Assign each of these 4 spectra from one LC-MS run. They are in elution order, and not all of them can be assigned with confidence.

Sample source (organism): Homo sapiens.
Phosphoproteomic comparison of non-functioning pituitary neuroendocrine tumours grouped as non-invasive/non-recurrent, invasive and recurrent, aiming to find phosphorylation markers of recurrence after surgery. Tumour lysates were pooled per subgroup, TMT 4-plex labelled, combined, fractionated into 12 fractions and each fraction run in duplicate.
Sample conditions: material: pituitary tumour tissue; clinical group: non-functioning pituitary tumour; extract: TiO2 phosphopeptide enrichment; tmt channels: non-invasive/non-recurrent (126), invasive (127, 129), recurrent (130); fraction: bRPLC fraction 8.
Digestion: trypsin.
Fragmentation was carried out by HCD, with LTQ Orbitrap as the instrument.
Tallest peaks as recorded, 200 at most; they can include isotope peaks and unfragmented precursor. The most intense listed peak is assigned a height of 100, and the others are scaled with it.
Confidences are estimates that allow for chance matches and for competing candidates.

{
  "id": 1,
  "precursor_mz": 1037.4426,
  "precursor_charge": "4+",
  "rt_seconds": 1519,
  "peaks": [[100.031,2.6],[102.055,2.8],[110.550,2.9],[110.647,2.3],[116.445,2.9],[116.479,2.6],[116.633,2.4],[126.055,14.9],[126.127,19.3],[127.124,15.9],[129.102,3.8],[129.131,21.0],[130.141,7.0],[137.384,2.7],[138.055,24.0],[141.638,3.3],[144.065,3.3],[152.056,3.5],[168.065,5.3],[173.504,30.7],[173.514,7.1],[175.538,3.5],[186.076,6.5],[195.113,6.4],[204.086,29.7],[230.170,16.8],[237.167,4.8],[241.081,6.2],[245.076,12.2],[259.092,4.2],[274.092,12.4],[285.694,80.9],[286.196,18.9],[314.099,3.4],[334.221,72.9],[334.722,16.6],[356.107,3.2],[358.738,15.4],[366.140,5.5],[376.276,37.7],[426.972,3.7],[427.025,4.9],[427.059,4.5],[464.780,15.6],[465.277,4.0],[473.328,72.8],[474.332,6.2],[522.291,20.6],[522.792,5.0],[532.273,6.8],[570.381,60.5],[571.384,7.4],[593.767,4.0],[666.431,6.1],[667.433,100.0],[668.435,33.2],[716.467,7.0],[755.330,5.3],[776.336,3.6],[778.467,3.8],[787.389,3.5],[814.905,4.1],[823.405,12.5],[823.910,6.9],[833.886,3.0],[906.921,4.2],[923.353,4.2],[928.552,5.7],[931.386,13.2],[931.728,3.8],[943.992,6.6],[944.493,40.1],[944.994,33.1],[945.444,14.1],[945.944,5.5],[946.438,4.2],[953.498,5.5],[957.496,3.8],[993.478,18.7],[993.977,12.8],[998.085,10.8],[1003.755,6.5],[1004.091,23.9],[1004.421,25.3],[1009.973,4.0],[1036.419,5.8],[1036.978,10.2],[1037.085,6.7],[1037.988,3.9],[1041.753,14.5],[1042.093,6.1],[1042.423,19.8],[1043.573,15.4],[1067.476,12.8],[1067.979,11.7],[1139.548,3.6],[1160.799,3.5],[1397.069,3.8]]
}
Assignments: imm(E) at 102.055, tag reporter at 126.127, tag reporter at 127.124, tag reporter at 129.131, tag reporter at 130.141, internal PP at 195.113, cleaved tag at 230.170, y2 2+ at 237.167, internal EE-H2O at 241.081, internal DE at 245.076, internal EE at 259.092, y3 2+ at 285.694, y3 2+ isotope at 286.196, y4 2+ at 334.221, y4 2+ isotope at 334.722, b2 2+ at 358.738, y1 at 376.276, b4 2+ at 464.780, b4 2+ isotope at 465.277, y2 at 473.328, y2 isotope at 474.332, b5 2+ at 522.291, b5 2+ isotope at 522.792, y3 at 570.381, y3 isotope at 571.384, y4 at 667.433, y4 isotope at 668.435, b2 at 716.467, y5-H2O at 778.467, b10 2+ at 823.405, b10 2+ isotope at 823.910, b4 at 928.552, b12 2+ at 945.444, b12 2+ isotope at 945.944, b12 2+ 2nd isotope at 946.438, b13 2+ at 1009.973, b5 at 1043.573, b14 2+ at 1067.476, b14 2+ isotope at 1067.979
Proposed sequence: [TMT6plex]-K[TMT6plex]EPDDSRDEDEDEDES[Phospho]SEEDSEDEEPPPK[TMT6plex] with an M+1 precursor [0.35]; or [TMT6plex]-K[TMT6plex]EPDDSRDEDEDEDESS[Phospho]EEDSEDEEPPPK[TMT6plex] with an M+1 precursor [0.30]; or [TMT6plex]-K[TMT6plex]EPDDSRDEDEDEDESSEEDS[Phospho]EDEEPPPK[TMT6plex] with an M+1 precursor [0.25]
The site of the modification is ambiguous.

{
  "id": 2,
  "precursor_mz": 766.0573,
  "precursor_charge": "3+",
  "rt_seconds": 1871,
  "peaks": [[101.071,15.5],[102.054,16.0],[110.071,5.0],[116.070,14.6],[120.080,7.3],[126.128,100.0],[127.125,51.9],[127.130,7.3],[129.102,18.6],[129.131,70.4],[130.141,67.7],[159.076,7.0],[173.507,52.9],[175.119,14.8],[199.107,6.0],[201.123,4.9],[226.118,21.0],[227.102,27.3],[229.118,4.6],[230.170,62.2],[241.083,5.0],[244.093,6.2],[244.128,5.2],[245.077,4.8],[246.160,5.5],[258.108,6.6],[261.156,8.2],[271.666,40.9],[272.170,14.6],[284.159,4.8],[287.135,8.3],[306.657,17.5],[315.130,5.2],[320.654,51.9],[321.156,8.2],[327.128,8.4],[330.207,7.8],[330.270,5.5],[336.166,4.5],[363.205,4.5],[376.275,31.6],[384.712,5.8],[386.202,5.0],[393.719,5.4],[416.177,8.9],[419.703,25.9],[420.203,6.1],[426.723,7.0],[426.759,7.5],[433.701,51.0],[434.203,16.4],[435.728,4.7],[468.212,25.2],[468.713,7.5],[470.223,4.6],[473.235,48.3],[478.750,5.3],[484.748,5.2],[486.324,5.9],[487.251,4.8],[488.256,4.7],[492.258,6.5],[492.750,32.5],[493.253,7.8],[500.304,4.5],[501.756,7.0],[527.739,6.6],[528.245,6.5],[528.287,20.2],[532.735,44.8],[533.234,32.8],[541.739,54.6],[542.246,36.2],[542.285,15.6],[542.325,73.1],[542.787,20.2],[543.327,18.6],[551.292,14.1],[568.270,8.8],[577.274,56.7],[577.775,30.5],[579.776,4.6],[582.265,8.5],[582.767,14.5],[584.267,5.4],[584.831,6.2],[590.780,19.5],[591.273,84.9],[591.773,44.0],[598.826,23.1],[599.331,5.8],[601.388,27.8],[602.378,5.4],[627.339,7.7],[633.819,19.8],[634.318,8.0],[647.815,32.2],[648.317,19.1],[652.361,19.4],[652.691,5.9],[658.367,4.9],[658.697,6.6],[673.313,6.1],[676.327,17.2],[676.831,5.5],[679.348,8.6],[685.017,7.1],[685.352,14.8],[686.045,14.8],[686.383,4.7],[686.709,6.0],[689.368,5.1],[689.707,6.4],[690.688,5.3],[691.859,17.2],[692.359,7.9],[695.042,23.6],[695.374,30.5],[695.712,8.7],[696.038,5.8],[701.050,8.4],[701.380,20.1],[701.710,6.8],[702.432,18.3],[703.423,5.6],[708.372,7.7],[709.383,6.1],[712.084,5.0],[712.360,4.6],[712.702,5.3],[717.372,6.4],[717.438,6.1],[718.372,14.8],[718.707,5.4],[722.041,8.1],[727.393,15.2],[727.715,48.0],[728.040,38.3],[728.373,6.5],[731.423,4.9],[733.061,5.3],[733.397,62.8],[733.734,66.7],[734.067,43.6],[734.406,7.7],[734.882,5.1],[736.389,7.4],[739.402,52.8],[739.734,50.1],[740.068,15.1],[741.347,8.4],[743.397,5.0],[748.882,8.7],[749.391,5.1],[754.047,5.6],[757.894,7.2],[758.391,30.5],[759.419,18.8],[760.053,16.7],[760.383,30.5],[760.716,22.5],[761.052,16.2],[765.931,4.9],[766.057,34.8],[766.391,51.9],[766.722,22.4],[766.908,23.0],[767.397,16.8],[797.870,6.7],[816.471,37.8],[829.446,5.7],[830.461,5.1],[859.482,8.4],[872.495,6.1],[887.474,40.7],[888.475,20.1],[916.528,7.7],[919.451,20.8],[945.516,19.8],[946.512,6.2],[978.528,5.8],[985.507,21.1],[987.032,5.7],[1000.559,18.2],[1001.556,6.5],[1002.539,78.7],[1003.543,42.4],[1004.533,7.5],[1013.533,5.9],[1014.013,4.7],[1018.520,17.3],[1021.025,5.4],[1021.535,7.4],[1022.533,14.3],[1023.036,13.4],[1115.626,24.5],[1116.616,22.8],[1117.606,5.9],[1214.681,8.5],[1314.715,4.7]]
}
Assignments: imm(Q) at 101.071, imm(E) at 102.054, y1 at 116.070, tag reporter at 126.128, tag reporter at 127.125, tag reporter at 127.130, tag reporter at 129.131, tag reporter at 130.141, internal Q[Deamidated]V-CO at 201.123, y2-H2O at 226.118, y2-NH3 at 227.102, internal Q[Deamidated]V at 229.118, cleaved tag at 230.170, internal EN at 244.093, y2 at 244.128, b3-H3PO4 2+ at 271.666, b3-H3PO4 2+ isotope at 272.170, b3 2+ at 320.654, b3 2+ isotope at 321.156, b5-H3PO4 2+ at 384.712, b5 2+ at 433.701, b5 2+ isotope at 434.203, b6-H2O 2+ at 468.212, b6-H2O 2+ isotope at 468.713, internal K[TMT6plex]Q at 486.324, b7-H3PO4 2+ at 492.750, b7-H3PO4 2+ isotope at 493.253, b7-H2O 2+ at 532.735, b7-H2O 2+ isotope at 533.234, b7 2+ at 541.739, internal PESQ[Deamidated]V at 542.246, b8-H3PO4 2+ at 542.285, b3-H3PO4 at 542.325, b8-H3PO4 2+ isotope at 542.787, b3-H3PO4 isotope at 543.327, b8-H2O 2+ at 582.265, b8-NH3 2+ at 582.767, b8 2+ at 591.273, b8 2+ isotope at 591.773, b9-H3PO4 2+ at 598.826, b9-H3PO4 2+ isotope at 599.331, y3 at 601.388, b10-H3PO4 2+ at 627.339, b9 2+ at 647.815, b9 2+ isotope at 648.317, b10 2+ at 676.327, b10 2+ isotope at 676.831, b11-H3PO4 2+ at 691.859, b11-H3PO4 2+ isotope at 692.359, y4 at 702.432, precursor-H3PO4 3+ at 733.397, precursor-H3PO4 3+ isotope at 733.734, precursor-H3PO4 3+ 2nd isotope at 734.067, precursor-H3PO4 3+ 3rd isotope at 734.406, b12-H3PO4 2+ at 748.882, precursor-H2O 3+ at 760.053, precursor-NH3 3+ at 760.383, precursor-NH3 3+ isotope at 760.716, precursor-NH3 3+ 2nd isotope at 761.052, precursor 3+ at 766.057, precursor 3+ isotope at 766.391, precursor 3+ 2nd isotope at 766.722, b12 2+ at 797.870, y5 at 816.471, y6 at 945.516, y6 isotope at 946.512, y7-NH3 at 985.507, y7 at 1002.539, y7 isotope at 1003.543, b14-NH3 2+ at 1018.520, y8 at 1115.626, y9 at 1214.681
Proposed sequence: [TMT6plex]-S[Phospho]RSPESQ[Deamidated]VIGENTK[TMT6plex]QP [0.90]
Precursor mass error: -0.6 ppm

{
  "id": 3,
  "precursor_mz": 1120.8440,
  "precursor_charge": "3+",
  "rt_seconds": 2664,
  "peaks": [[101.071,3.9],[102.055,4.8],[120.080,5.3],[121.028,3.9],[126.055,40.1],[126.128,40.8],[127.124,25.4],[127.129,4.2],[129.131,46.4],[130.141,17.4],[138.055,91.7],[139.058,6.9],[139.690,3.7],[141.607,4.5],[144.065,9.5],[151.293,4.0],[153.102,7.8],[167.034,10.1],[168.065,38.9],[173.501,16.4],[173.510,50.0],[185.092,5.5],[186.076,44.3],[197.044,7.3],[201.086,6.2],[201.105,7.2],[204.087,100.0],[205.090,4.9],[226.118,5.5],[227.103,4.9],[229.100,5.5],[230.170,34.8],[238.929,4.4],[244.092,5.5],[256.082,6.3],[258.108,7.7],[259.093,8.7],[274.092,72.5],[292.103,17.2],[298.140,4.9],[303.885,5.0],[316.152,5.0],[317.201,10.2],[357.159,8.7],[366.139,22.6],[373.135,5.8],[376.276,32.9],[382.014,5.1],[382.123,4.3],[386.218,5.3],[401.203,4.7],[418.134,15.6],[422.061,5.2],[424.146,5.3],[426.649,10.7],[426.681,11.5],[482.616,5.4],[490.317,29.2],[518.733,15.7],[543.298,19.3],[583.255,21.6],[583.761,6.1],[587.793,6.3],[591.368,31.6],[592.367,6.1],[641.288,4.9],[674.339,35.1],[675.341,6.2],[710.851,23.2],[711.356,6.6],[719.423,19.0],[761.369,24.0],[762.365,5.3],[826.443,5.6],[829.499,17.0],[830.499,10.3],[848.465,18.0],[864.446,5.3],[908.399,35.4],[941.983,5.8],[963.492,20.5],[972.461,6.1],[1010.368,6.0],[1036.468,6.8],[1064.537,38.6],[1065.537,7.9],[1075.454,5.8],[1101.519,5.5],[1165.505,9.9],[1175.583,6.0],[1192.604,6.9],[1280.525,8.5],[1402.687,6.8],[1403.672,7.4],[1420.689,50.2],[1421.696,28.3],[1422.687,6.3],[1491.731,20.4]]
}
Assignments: imm(Q) at 101.071, imm(E) at 102.055, tag reporter at 126.128, tag reporter at 127.124, tag reporter at 127.129, tag reporter at 129.131, tag reporter at 130.141, cleaved tag at 230.170, internal ISD-H2O at 298.140, internal ISD at 316.152, b1 at 317.201, internal PMQ at 357.159, internal QED at 373.135, y1 at 376.276, y2 at 490.317, b3 at 543.298, y8-H2O 2+ at 587.793, y3 at 591.368, y3 isotope at 592.367, b4 at 674.339, b4 isotope at 675.341, y10 2+ at 710.851, y10 2+ isotope at 711.356, y4 at 719.423, b5 at 761.369, y5 at 848.465, b6 at 908.399, y6 at 963.492, b7-CH4SO at 972.461, b7 at 1036.468, y7 at 1064.537, y7 isotope at 1065.537, b8 at 1165.505, y8-NH3 at 1175.583, y8 at 1192.604, b9 at 1280.525, y10-H2O at 1402.687, y10-NH3 at 1403.672, y10 at 1420.689, y10 isotope at 1421.696, y10 2nd isotope at 1422.687, y11 at 1491.731
Proposed sequence: [TMT6plex]-SPEMSM[Oxidation]QEDC[Carbamidomethyl]ISDIAPMQTDEQTNK[TMT6plex] with an M+1 precursor [0.99]
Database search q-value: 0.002

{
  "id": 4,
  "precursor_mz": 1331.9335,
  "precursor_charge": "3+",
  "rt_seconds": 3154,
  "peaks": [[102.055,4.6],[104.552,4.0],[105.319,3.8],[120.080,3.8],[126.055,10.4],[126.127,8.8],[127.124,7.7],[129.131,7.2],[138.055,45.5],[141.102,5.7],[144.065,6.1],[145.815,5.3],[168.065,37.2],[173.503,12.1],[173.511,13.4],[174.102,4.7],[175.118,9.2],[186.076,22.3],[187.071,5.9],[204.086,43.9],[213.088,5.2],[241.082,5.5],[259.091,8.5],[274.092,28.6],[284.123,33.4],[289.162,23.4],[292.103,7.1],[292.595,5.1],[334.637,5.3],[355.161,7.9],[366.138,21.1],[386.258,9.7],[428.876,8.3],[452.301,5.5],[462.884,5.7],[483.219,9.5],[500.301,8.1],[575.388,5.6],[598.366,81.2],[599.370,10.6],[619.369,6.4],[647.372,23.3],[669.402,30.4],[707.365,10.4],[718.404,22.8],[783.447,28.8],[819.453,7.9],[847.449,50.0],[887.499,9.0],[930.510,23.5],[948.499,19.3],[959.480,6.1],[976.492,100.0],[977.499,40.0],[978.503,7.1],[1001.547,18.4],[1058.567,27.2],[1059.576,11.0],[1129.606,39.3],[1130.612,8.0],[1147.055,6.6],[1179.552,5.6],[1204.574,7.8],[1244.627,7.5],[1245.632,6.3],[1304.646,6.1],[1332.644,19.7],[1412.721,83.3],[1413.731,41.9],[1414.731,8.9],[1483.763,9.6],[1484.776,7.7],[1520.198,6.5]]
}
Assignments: imm(E) at 102.055, imm(F) at 120.080, tag reporter at 126.127, tag reporter at 127.124, tag reporter at 129.131, y1 at 175.118, internal GE at 187.071, internal EE-H2O at 241.082, internal EE at 259.091, internal PAD at 284.123, y2 at 289.162, internal APAD at 355.161, b2 at 386.258, internal PADAGA at 483.219, b3 at 500.301, y5 at 598.366, y5 isotope at 599.370, b4 at 647.372, y6 at 669.402, b5 at 718.404, y7 at 783.447, a6 at 819.453, b6 at 847.449, y8 at 930.510, a7 at 948.499, b7 at 976.492, b7 isotope at 977.499, b7 2nd isotope at 978.503, y9 at 1001.547, y10 at 1058.567, y10 isotope at 1059.576, y11 at 1129.606, y11 isotope at 1130.612, b9 at 1204.574, y12 at 1244.627, y12 isotope at 1245.632, y14 at 1412.721, y14 isotope at 1413.731, y14 2nd isotope at 1414.731, y15 at 1483.763, y15 isotope at 1484.776
Proposed sequence: [TMT6plex]-GVNFAEEPMQSDSEDGEEEEAAPADAGAFNAPVINR with an M+1 precursor [0.95]
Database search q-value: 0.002